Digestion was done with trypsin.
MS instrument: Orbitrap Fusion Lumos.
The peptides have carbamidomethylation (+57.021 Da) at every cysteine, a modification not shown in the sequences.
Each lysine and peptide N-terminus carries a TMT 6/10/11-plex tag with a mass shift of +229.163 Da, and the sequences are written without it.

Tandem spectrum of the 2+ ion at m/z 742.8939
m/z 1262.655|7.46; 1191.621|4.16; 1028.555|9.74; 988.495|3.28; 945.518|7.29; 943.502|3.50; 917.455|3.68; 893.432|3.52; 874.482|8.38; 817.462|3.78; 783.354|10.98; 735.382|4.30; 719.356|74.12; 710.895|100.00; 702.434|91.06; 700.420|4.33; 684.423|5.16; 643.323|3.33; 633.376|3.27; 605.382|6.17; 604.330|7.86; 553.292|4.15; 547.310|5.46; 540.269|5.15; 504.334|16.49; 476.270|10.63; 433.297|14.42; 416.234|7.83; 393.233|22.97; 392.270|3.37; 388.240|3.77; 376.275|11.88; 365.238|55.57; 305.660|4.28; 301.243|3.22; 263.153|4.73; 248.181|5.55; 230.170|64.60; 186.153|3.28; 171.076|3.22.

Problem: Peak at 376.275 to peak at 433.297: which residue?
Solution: The two peaks differ by 57.022; this matches glycine (G), residue mass 57.021.

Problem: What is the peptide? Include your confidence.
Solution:
1. YM(+15.99)AGDPTAGK, probability 99%

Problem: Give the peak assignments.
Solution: 230.170 is intact tag, 365.238 is a1, 376.275 is y1, 393.233 is b1, 433.297 is y2, 476.270 is b2-CH4SO, 504.334 is y3, 540.269 is b2, 547.310 is b3-CH4SO, 604.330 is b4-CH4SO, 605.382 is y4, 684.423 is y5-H2O, 702.434 is y5, 710.895 is p-CH4SO^2+, 719.356 is b5-CH4SO, 783.354 is b5, 817.462 is y6, 874.482 is y7, 917.455 is b7-CH4SO, 945.518 is y8, 988.495 is b8-CH4SO, 1028.555 is y9-CH4SO